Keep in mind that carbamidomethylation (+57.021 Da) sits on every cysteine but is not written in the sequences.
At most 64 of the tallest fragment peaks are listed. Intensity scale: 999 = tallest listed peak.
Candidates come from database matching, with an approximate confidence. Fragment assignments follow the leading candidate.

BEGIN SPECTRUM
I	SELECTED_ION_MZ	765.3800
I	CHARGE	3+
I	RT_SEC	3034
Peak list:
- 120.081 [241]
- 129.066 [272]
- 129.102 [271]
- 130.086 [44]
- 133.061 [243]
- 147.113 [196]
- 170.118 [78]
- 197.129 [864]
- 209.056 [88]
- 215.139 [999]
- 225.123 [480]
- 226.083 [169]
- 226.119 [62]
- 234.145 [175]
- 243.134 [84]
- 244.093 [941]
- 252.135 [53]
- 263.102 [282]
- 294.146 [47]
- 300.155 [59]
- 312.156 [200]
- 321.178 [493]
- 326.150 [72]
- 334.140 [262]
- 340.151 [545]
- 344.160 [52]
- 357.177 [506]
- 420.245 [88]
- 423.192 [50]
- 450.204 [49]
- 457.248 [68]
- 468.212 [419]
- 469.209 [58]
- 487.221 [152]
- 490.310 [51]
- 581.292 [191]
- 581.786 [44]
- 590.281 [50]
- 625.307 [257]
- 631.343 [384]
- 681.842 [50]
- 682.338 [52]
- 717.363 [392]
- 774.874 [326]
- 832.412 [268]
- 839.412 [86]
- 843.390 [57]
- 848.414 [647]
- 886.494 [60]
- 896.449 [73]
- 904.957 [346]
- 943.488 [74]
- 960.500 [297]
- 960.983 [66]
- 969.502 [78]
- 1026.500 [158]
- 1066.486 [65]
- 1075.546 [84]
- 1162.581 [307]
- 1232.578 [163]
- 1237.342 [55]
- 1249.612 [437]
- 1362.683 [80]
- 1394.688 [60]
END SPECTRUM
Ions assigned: {"y1": 147.113, "y2": 234.145, "y3": 321.178, "y4": 420.245, "y6": 631.343, "y8": 832.412, "y9": 960.500, "y10": 1075.546, "y11": 1162.581, "y11++": 581.786, "y12": 1249.612, "y12++": 625.307, "y13": 1362.683, "y13++": 681.842, "y14++": 717.363, "y15++": 774.874, "y16++": 848.414, "y17++": 904.957, "y19++": 1026.500, "b2": 243.134, "y1-H2O": 129.102, "y1-NH3": 130.086, "y9-NH3": 943.488, "y12-NH3": 1232.578, "y16-H2O++": 839.412, "y17-NH3++": 896.449, "b2-H2O": 225.123, "b3-H2O": 340.151, "b4-H2O": 468.212, "b5-H2O": 581.292, "b7-H2O": 843.390, "a2": 215.139, "int DQ": 244.093, "int FD": 263.102, "int DAL": 300.155, "int FDA": 334.140, "int IDQ": 357.177, "imm. F": 120.081, "y13++ M+1": 682.338}
Peptide: EIDQLFDALSSDKNSPNVSSK
Est. probability: 0.90
Other candidates: none
PTMs: none
Calculated mass: 2293.1074 Da
Mass error: +4.7 ppm
Explained intensity: 78%
Protein: MTOR-associated protein MEAK7 (MEAK7, Q6P9B6)
Organism: Homo sapiens

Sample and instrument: Species sampled: Homo sapiens. Fragmented by HCD.